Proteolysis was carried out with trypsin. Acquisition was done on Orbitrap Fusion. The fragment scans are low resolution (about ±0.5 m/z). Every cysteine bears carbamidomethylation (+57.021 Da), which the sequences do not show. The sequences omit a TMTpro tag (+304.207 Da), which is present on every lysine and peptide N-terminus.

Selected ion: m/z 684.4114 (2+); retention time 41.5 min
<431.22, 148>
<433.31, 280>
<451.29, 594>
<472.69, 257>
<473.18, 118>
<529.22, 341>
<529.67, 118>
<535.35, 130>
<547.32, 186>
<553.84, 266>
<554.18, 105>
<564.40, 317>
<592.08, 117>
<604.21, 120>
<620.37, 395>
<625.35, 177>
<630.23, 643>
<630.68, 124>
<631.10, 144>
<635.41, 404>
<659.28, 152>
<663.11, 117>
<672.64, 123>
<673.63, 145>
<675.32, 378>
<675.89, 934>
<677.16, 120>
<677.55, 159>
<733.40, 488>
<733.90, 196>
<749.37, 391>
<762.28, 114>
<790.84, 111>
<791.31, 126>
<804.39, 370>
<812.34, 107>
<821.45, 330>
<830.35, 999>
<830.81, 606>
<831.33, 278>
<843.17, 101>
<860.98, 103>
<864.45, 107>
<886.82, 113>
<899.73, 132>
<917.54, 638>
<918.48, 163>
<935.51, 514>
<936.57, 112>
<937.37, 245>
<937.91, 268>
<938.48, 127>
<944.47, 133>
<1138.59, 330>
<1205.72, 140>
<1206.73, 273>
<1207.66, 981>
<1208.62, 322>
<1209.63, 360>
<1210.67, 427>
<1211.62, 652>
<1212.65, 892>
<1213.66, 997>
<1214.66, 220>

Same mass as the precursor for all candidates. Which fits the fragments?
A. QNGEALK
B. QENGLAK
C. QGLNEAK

Selected: A, QNGEALK.

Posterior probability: 99%
Peak labels:
433.31  b1 or y1-H2O
451.29  y1
529.22  b2-H2O
547.32  b2
564.40  y2
604.21  b3
635.41  y3
675.32  prec-H2O^2
733.40  b4
804.39  b5
821.45  y5
917.54  b6
935.51  y6
936.57  y6+i